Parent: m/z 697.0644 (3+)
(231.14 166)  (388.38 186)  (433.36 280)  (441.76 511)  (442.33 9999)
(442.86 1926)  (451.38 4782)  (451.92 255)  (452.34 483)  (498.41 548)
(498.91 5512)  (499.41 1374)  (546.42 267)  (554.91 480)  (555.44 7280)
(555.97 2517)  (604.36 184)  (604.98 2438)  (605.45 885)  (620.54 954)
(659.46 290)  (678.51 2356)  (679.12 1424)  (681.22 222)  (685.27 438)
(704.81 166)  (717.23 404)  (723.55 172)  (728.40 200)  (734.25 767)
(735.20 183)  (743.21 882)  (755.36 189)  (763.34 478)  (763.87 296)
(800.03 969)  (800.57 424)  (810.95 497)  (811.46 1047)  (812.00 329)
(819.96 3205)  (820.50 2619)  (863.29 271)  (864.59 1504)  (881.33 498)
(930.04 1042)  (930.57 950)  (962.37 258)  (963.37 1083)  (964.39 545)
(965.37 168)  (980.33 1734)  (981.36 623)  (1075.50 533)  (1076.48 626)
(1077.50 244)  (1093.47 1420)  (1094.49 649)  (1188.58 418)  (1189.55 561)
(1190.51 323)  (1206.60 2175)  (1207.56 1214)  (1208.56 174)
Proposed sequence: TEMENEFVLIK(+304.21)K(+304.21)
P(correct): 99%
Other possibilities: none
Modifications: a TMTpro tag on K11 and a TMTpro tag on K12; Molecular formula: C82[13C]14H159N17[15N]4O27S; Mass error: -3.5 ppm; Intensity explained: 74%; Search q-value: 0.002; Taxon: Homo sapiens
Identified fragments:
y2^2+	442.33
y4^2+	555.44
y3^2+	498.91
y1	451.38
b11^2+	819.96
y5^2+ or b5	604.98
y6^2+	678.51
b10	1206.60
b8	980.33
y9^2+	864.59
b9	1093.47
b10 M+1	1207.56
b8-NH3	963.37
y10^2+	930.04
y8^2+	800.03
y10^3+	620.54
y7^2+	743.21
b6	734.25
b9 M+1	1094.49
b9-NH3	1076.48
b8 M+1	981.36
b10-NH3	1189.55
b8-NH3 M+1	964.39
b9-H2O	1075.50
b7	881.33
b11-H2O^2+	810.95
b10-H2O	1188.58
b6-NH3	717.23
b10-NH3 M+1	1190.51
b7-H2O	863.29
b8-H2O	962.37
b9-NH3 M+1	1077.50
b6 M+1	735.20
b2	231.14

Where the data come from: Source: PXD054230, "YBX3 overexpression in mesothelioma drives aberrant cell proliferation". Sample organism: Homo sapiens. Conditions of this sample: material: cultured cells; mixed conditions: mesothelioma patient-derived cell lines 7T, 8T, 13T and healthy primary control cells. The digest was prepared with trypsin. Mass spectrometer Orbitrap Fusion Lumos, fragmentation CID. Fragment m/z values are accurate only to about 0.5.